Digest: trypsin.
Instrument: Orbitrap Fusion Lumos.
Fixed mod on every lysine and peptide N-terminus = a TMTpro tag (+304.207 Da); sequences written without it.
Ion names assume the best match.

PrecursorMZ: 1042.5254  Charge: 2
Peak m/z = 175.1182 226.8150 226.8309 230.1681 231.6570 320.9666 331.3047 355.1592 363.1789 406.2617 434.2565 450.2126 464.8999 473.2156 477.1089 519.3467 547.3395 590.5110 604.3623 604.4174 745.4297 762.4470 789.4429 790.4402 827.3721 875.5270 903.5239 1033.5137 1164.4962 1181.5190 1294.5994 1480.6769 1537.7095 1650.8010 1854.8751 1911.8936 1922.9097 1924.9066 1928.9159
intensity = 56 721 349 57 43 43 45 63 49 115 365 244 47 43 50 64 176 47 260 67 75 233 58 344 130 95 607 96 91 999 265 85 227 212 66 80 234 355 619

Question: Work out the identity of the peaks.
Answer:
175.1182: y1 +R
363.1789: y3 +GM
450.2126: y4 +S
827.3721: y7 +TFE
1181.5190: y10 +PQE
1294.5994: y11 +L
1480.6769: y12 +W
1537.7095: y13 +G
1650.8010: y14 +L
434.2565: b1 +E
547.3395: b2 +L
604.3623: b3 +G
790.4402: b4 +W
903.5239: b5 +L
1164.4962: y10-NH3
406.2617: a1
519.3467: a2
762.4470: a4
875.5270: a5
1033.5137: parent-H2O++
355.1592: int PQE

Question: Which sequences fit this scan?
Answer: ELGWLPQETFESGMR
Chance of being right: 99%
Alternatives: none

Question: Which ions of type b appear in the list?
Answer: b1, b2, b3, b4 and b5.

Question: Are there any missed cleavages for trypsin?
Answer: The peptide contains none.

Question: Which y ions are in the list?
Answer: y1, y3, y4, y7, y10, y11, y12, y13 and y14.

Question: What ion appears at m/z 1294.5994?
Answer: The signal at m/z 1294.5994 is annotated y11: the last 11 residues (LPQETFESGMR), charge 1+.